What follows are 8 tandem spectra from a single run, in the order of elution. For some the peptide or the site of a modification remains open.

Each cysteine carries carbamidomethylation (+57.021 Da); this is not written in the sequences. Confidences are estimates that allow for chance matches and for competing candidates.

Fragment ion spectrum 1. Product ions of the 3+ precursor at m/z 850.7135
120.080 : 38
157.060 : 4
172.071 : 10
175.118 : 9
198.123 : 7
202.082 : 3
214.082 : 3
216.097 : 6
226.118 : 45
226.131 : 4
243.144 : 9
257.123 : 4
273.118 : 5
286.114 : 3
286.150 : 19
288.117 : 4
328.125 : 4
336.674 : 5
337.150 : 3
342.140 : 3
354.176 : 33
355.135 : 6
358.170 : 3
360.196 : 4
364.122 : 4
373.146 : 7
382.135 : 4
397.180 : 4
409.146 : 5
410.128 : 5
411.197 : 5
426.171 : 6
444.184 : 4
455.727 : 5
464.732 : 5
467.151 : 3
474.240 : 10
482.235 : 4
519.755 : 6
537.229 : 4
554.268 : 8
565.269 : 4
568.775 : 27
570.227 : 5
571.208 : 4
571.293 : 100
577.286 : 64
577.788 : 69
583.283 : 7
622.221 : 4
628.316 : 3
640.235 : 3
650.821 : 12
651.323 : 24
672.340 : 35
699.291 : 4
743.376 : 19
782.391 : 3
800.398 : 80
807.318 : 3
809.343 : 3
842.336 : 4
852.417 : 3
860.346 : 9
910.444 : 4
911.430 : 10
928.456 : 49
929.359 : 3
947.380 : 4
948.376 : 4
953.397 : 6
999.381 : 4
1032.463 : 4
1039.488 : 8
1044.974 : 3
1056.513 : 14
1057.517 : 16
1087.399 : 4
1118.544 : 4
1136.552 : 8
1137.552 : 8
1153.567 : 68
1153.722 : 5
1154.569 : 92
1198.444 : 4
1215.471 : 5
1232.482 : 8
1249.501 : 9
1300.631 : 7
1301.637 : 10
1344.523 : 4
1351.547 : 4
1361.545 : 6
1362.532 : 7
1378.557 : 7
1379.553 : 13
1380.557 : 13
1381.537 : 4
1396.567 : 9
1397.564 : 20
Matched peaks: 175.118 = y1; 360.196 = y3; 474.240 = y5; 571.293 = y6; 286.150 = y6(2+); 672.340 = y7; 336.674 = y7(2+); 743.376 = y8; 800.398 = y9; 928.456 = y10; 464.732 = y10(2+); 1056.513 = y11; 1153.567 = y12; 577.286 = y12(2+); 1300.631 = y13; 650.821 = y13(2+); 172.071 = b2; 286.114 = b3; 373.146 = b4; 444.184 = b5; 860.346 = b10; 947.380 = b11; 1249.501 = b14; 1396.567 = b15; 554.268 = y6-17; 782.391 = y9-18; 910.444 = y10-18; 911.430 = y10-17; 455.727 = y10-18(2+); 1039.488 = y11-17; 519.755 = y11-18(2+); 568.775 = y12-17(2+); 1044.974 = y22-17(2+); 355.135 = b4-18; 426.171 = b5-18; 570.227 = b7-18; 571.208 = b7-17; 842.336 = b10-18; 929.359 = b11-18; 1232.482 = b14-17; 1378.557 = b15-18; 1379.553 = b15-17; 198.123 = int PQ-28; 202.082 = int NS; 216.097 = int QS; 226.118 = int PQ; 257.123 = int QQ; 273.118 = int NSA; 354.176 = int PQQ; 358.170 = int QGAT; 397.180 = int PGGGQ; 411.197 = int PQQG; 482.235 = int PQQGA; 583.283 = int PQQGAT; 120.080 = F immonium; 577.788 = y12(2+) 13C; 651.323 = y13(2+) 13C; 948.376 = b11 13C; 1057.517 = y11 13C; 1154.569 = y12 13C; 1301.637 = y13 13C; 1380.557 = b15-17 13C; 1397.564 = b15 13C
Top hit: GNNSAGSSGQSSSQFPQQGATPGGGQR isolated at M+1
ID confidence: 99%
Other possibilities: none close

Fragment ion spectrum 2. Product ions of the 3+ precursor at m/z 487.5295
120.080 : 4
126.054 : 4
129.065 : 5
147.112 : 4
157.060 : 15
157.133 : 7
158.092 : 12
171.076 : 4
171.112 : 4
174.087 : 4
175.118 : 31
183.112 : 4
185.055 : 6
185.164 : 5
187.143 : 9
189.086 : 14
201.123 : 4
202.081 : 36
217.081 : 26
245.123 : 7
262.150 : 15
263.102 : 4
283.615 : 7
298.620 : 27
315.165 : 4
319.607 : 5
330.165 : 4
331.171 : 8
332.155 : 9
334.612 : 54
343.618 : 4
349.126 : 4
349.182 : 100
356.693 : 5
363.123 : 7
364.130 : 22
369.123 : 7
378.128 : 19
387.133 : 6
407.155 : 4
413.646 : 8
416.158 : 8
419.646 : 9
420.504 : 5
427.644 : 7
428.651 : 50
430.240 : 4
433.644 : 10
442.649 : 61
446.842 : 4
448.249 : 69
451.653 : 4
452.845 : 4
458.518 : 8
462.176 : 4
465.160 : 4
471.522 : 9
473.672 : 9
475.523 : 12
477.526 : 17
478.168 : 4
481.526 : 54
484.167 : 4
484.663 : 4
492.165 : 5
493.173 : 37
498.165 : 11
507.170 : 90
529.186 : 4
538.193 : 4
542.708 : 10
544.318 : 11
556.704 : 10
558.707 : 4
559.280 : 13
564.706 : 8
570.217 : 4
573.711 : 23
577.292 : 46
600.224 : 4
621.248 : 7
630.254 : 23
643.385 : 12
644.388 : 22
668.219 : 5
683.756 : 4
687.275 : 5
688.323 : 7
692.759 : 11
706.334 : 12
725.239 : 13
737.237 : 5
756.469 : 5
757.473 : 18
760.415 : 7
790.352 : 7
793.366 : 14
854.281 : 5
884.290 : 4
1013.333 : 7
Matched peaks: 175.118 = y1; 262.150 = y2; 349.182 = y3; 448.249 = y4; 577.292 = y5; 706.334 = y6; 793.366 = y7; 473.672 = y8(2+); 538.193 = y9(2+); 573.711 = y10(2+); 630.254 = y11(2+); 420.504 = y11(3+); 687.275 = y12(2+); 458.518 = y12(3+); 202.081 = b2; 315.165 = b3; 668.219 = b6; 884.290 = b8; 1013.333 = b9; 158.092 = y1-17; 245.123 = y2-17; 331.171 = y3-18; 332.155 = y3-17; 430.240 = y4-18; 559.280 = y5-18; 688.323 = y6-18; 465.160 = y8-17(2+); 529.186 = y9-18(2+); 564.706 = y10-18(2+); 621.248 = y11-18(2+); 185.055 = b2-17; 737.237 = b7-18; 174.087 = a2; 481.526 = precursor-18(3+); 189.086 = int SE-28; 217.081 = int SE
Top hit: SNLAEDSEEVSSR, carrying a calcium ion in place of two protons (+37.947 Da) at an undetermined site
ID confidence: 90%
Other possibilities: none close

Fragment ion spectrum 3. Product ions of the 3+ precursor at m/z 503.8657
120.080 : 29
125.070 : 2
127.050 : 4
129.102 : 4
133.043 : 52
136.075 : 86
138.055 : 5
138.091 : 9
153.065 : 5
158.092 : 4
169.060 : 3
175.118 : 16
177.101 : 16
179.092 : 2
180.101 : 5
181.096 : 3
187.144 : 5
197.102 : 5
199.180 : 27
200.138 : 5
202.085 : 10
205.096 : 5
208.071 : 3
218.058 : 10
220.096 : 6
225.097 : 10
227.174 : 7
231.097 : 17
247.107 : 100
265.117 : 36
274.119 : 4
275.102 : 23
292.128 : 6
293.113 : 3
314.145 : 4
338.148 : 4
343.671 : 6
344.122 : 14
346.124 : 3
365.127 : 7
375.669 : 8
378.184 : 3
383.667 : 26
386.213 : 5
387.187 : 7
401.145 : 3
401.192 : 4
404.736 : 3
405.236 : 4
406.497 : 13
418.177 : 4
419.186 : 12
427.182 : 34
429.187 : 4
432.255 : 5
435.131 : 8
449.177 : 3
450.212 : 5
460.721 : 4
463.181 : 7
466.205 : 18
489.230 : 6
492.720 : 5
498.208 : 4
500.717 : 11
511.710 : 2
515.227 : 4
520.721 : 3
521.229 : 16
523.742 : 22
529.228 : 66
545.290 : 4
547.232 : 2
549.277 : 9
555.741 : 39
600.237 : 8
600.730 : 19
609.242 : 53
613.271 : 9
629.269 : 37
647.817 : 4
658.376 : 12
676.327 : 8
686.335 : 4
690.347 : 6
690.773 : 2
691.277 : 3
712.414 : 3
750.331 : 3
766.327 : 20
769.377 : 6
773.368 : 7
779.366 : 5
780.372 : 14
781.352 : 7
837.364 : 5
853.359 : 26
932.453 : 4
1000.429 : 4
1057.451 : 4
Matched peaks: 175.118 = y1; 338.148 = y2; 466.205 = y3; 629.269 = y4; 766.327 = y5; 383.667 = y5(2+); 853.359 = y6; 427.182 = y6(2+); 1000.429 = y7; 500.717 = y7(2+); 1057.451 = y8; 529.228 = y8(2+); 609.242 = y9(2+); 406.497 = y9(3+); 690.773 = y10(2+); 293.113 = b2; 158.092 = y1-17; 449.177 = y3-17; 418.177 = y6-18(2+); 600.237 = y9-18(2+); 600.730 = y9-17(2+); 275.102 = b2-18; 435.131 = b3-18; 265.117 = a2; 177.101 = int GF-28; 197.102 = int SH-28; 205.096 = int GF; 218.058 = int CG; 225.097 = int SH; 292.128 = int YQ; 365.127 = int CGF; 429.187 = int HYQ; 120.080 = F immonium; 133.043 = C(cam) immonium; 136.075 = Y immonium; 691.277 = y10(2+) 13C
Top hit: EYCGFSHYQM(+31.99)R
ID confidence: 90%
Other possibilities: none close

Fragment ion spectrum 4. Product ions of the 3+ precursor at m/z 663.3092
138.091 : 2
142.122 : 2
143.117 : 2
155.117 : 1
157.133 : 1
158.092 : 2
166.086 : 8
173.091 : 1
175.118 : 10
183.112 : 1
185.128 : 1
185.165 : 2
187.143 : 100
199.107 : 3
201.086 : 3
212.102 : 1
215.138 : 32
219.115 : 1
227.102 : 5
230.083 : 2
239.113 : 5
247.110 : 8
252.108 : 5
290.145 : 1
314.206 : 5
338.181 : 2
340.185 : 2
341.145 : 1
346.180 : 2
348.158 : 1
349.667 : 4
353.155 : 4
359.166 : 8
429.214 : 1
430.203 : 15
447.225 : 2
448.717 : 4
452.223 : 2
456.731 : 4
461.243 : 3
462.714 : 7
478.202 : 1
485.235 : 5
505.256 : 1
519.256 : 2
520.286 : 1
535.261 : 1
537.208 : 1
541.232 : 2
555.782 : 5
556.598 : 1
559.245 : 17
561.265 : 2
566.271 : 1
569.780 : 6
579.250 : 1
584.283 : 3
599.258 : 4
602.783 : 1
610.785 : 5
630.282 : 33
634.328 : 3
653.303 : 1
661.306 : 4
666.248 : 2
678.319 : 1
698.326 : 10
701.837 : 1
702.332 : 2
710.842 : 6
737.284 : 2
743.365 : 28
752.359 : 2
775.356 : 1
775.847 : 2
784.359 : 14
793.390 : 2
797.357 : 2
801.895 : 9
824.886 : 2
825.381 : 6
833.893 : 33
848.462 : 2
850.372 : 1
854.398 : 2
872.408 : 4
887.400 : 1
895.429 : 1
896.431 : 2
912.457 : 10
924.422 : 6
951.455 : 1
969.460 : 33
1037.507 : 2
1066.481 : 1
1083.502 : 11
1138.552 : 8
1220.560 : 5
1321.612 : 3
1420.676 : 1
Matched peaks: no ion series assigned
Top hit: no reliable match

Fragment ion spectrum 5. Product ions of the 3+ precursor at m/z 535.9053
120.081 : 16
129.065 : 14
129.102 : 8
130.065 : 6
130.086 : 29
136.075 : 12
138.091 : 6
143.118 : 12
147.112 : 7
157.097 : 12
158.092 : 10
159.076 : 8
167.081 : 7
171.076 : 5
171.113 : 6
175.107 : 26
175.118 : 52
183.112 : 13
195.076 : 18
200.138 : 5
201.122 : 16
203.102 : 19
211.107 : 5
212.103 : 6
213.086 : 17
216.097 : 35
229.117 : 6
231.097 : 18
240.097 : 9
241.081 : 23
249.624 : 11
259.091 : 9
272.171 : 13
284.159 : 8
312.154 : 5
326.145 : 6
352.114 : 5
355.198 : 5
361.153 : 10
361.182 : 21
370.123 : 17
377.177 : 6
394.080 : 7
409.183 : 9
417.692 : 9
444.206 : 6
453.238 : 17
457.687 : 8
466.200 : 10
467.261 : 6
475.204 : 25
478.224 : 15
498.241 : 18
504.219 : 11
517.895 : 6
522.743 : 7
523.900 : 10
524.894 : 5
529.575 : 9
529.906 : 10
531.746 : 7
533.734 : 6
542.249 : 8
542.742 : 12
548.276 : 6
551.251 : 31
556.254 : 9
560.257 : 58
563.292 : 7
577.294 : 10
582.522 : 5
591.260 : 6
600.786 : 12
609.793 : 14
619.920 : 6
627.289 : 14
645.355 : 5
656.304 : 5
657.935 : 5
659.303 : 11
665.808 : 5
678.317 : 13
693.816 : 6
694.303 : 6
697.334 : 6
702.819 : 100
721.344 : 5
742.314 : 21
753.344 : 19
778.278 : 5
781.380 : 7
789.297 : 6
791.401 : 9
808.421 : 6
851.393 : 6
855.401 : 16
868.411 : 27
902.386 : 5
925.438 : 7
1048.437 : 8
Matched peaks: 175.118 = y1; 361.182 = y3; 498.241 = y4; 249.624 = y4(2+); 697.334 = y6; 475.204 = y8(2+); 531.746 = y9(2+); 560.257 = y10(2+); 609.793 = y11(2+); 259.091 = b2; 158.092 = y1-17; 466.200 = y8-18(2+); 522.743 = y9-18(2+); 551.251 = y10-18(2+); 600.786 = y11-18(2+); 241.081 = b2-18; 370.123 = b3-18; 778.278 = b7-18; 231.097 = a2; 529.906 = precursor-18(3+)
Top hit: EEEVGLDLAQHGER and an aluminium ion in place of three protons (+23.958 Da), position not fixed by the fragments
ID confidence: 90%
Other possibilities: none close

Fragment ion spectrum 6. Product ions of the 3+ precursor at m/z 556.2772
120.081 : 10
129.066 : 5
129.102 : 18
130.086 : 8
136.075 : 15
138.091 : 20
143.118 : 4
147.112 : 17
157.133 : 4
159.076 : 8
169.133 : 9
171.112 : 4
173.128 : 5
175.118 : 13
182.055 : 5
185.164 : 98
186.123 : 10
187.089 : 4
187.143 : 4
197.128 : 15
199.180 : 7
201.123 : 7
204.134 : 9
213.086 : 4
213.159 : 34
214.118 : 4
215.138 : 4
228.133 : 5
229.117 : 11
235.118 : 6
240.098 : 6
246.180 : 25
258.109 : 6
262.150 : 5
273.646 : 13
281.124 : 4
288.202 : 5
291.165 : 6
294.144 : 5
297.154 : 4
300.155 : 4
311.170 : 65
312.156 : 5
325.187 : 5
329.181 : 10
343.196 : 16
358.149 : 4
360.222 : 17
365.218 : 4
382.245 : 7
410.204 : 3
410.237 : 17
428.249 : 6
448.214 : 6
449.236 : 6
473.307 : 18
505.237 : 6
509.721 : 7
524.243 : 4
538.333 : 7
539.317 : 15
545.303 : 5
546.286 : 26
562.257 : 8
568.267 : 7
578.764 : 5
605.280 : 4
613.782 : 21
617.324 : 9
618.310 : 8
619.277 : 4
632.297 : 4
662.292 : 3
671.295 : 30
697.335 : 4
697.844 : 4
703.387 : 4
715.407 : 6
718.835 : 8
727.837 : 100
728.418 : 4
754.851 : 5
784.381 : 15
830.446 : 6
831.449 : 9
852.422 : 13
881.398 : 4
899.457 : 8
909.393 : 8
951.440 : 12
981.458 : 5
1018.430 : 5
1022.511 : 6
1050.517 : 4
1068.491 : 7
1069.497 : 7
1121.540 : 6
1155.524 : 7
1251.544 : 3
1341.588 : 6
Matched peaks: 147.112 = y1; 204.134 = y2; 291.165 = y3; 449.236 = y5; 546.286 = y6; 273.646 = y6(2+); 617.324 = y7; 981.458 = y11; 1068.491 = y12; 1155.524 = y13; 613.782 = y14(2+); 1341.588 = y15; 671.295 = y15(2+); 727.837 = y16(2+); 784.381 = y17(2+); 213.159 = b2; 951.440 = b10; 1121.540 = b12; 129.102 = y1-18; 130.086 = y1-17; 186.123 = y2-18; 662.292 = y15-18(2+); 718.835 = y16-18(2+); 185.164 = a2; 143.118 = int VA-28; 159.076 = int AS; 171.112 = int VA; 201.123 = int LD-28; 214.118 = int GGV; 228.133 = int GVA; 229.117 = int LD; 300.155 = int LDA; 325.187 = int GVAP; 1069.497 = y12 13C
Top hit: VILDASSEGGVAPGTSGK with a sodium ion in place of a proton (+21.982 Da); the site is not settled
ID confidence: 90%
Other possibilities: none close

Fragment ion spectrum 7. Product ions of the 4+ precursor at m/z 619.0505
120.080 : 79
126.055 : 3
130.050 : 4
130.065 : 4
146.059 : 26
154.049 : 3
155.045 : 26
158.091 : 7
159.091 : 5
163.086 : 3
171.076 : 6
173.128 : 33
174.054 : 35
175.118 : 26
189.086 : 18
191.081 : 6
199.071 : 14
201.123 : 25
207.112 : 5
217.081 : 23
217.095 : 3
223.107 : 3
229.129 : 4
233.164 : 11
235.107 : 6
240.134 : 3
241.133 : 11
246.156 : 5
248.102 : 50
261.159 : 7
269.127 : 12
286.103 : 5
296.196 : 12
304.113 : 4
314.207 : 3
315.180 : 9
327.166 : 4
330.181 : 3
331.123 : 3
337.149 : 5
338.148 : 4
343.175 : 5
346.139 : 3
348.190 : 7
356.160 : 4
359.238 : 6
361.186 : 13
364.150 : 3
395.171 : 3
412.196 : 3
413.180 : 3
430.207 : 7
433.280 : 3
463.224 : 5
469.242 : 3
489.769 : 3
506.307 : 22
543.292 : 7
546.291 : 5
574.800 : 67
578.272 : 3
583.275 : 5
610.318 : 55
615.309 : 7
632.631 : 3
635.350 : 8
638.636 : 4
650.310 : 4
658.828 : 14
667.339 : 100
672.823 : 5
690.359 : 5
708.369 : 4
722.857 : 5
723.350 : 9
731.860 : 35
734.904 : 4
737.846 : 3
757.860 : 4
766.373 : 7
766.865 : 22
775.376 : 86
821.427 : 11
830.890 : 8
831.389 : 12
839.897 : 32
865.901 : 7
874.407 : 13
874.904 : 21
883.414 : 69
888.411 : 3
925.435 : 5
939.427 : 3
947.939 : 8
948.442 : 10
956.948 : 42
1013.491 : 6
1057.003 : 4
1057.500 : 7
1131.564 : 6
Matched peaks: 175.118 = y1; 246.156 = y2; 359.238 = y3; 506.307 = y4; 635.350 = y5; 821.427 = y6; 546.291 = y8(2+); 574.800 = y9(2+); 610.318 = y10(2+); 667.339 = y11(2+); 731.860 = y12(2+); 775.376 = y13(2+); 839.897 = y14(2+); 883.414 = y15(2+); 956.948 = y16(2+); 1013.491 = y17(2+); 1057.003 = y18(2+); 248.102 = b2; 361.186 = b3; 708.369 = b6; 158.091 = y1-17; 229.129 = y2-17; 1131.564 = y9-17; 658.828 = y11-17(2+); 722.857 = y12-18(2+); 723.350 = y12-17(2+); 766.373 = y13-18(2+); 766.865 = y13-17(2+); 830.890 = y14-18(2+); 831.389 = y14-17(2+); 874.407 = y15-18(2+); 874.904 = y15-17(2+); 947.939 = y16-18(2+); 948.442 = y16-17(2+); 343.175 = b3-18; 430.207 = b4-18; 543.292 = b5-18; 690.359 = b6-18; 173.128 = int LS-28; 189.086 = int SE-28; 199.071 = int SE-18; 201.123 = int LS; 207.112 = int FS-28; 217.081 = int SE; 217.095 = int FS-18; 233.164 = int LF-28; 235.107 = int FS; 261.159 = int LF; 286.103 = int SES-18; 296.196 = int LSL-18; 304.113 = int SES; 314.207 = int LSL; 330.181 = int SLF-18; 331.123 = int SEN; 346.139 = int FSE-18; 348.190 = int SLF; 364.150 = int FSE; 120.080 = F immonium; 159.091 = W immonium; 1057.500 = y18(2+) 13C
Top hit: GW(+3.99)LSLFSESENAGNRWEFLAR
ID confidence: 90%
Other possibilities: none close

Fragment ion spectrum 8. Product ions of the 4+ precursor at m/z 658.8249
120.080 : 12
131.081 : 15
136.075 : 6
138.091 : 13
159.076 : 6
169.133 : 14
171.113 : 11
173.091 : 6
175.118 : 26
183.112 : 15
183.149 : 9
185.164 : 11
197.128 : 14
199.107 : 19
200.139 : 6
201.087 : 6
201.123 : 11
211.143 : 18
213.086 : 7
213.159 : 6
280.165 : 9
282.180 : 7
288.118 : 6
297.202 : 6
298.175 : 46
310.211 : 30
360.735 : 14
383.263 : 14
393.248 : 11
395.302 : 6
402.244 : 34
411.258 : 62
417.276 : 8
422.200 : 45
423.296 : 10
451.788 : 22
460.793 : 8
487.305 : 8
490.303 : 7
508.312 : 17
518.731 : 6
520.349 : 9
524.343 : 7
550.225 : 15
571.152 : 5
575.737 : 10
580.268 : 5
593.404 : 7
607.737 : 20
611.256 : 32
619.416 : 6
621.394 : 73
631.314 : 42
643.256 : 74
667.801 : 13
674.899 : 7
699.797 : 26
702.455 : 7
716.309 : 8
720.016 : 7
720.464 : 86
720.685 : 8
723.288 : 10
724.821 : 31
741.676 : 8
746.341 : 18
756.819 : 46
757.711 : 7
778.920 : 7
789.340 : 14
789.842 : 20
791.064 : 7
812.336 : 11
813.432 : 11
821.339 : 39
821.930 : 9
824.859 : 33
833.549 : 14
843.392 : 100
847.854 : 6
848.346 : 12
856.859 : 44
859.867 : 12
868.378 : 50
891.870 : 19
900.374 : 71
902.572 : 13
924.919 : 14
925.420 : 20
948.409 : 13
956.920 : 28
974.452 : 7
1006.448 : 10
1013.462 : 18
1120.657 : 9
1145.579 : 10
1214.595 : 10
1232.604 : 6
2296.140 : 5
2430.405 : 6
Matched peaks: 175.118 = y1; 402.244 = y3; 631.314 = y5; 746.341 = y6; 843.392 = y7; 422.200 = y7(2+); 607.737 = y10(2+); 643.256 = y11(2+); 699.797 = y12(2+); 756.819 = y13(2+); 821.339 = y14(2+); 856.859 = y15(2+); 900.374 = y16(2+); 956.920 = y17(2+); 1006.448 = y18(2+); 199.107 = b2; 298.175 = b3; 411.258 = b4; 508.312 = b5; 621.394 = b6; 720.464 = b7; 833.549 = b8; 1120.657 = b11; 1013.462 = y9-64; 575.737 = y10-64(2+); 611.256 = y11-64(2+); 667.801 = y12-64(2+); 724.821 = y13-64(2+); 789.340 = y14-64(2+); 812.336 = y14-18(2+); 824.859 = y15-64(2+); 847.854 = y15-18(2+); 848.346 = y15-17(2+); 868.378 = y16-64(2+); 924.919 = y17-64(2+); 948.409 = y17-17(2+); 974.452 = y18-64(2+); 280.165 = b3-18; 393.248 = b4-18; 490.303 = b5-18; 702.455 = b7-18; 902.572 = b9-18; 171.113 = a2; 383.263 = a4; 593.404 = a6; 131.081 = int SA-28; 159.076 = int SA; 169.133 = int PV-28; 173.091 = int AE-28; 183.112 = int LS-18; 183.149 = int LP-28; 185.164 = int VL-28; 197.128 = int PV; 201.087 = int AE; 201.123 = int LS; 211.143 = int LP; 213.086 = int PD; 213.159 = int VL; 288.118 = int SAE; 310.211 = int PVL; 423.296 = int VLPI; 520.349 = int PVLPI; 619.416 = int PVLPIV; 789.842 = y14-64(2+) 13C; 925.420 = y17-64(2+) 13C
Top hit: TPVLPIVLSAENLADSM(+15.99)PDNDNIR + a sodium ion in place of a proton (+21.982 Da) (site open)
ID confidence: 90%
Other possibilities: none close

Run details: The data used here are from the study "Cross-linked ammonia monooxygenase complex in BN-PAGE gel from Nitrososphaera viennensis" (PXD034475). Source organism: Nitrososphaera viennensis EN76. Experimental condition: strain: EN76; material: membrane protein complex (ammonia monooxygenase band); treatment: DSSO cross-linking; medium: freshwater medium with ammonium chloride and pyruvate, continuous culture; extract: DDM membrane extract, BN-PAGE band 7. Digestion protease: trypsin. Spectra were acquired by HCD fragmentation; the instrument was Q Exactive HF.